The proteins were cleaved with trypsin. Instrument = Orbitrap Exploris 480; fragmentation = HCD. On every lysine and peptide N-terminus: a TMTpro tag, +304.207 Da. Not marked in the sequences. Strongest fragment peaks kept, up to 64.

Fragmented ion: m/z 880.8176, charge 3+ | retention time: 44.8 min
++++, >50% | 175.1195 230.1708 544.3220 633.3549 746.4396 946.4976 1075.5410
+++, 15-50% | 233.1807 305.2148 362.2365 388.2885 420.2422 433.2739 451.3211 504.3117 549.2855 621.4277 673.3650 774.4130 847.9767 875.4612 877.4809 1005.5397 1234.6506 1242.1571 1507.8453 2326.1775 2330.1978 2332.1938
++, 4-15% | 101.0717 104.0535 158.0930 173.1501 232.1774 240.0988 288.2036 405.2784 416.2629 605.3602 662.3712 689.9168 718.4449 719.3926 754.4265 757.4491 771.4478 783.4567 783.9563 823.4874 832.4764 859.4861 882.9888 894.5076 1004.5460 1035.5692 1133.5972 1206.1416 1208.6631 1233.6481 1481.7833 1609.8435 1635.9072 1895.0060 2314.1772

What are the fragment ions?
imm. Q 101.0717, imm. M 104.0535, y1-NH3 158.0930, y1 175.1195, y2 288.2036, intact tag 305.2148, b1 362.2365, a2 405.2784, y3 416.2629, b2 433.2739, b3 504.3117, y4 544.3220, a4 605.3602, b4 633.3549, y5 673.3650, a5 718.4449, b5 746.4396, y10(2+) 754.4265, y6 774.4130, b9(2+) 783.4567, b9(2+) M+1 783.9563, b10(2+) 847.9767, y7 875.4612, b6 877.4809, y8 946.4976, y14(2+) 1004.5460, b7 1005.5397, y9 1075.5410, b8 1133.5972, y10 1507.8453, y11 1635.9072, y13 1895.0060

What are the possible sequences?
GAAELMQQKEATTEQQLR (99%)

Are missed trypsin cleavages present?
Yes, 1; the enzyme did not cut after K9.

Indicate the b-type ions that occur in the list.
b1, b2, b3, b4, b5, b6, b7, b8, b9 and b10.

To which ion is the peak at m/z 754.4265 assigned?
The signal at m/z 754.4265 is annotated y10(2+): the last 10 residues (KEATTEQQLR), charge 2+.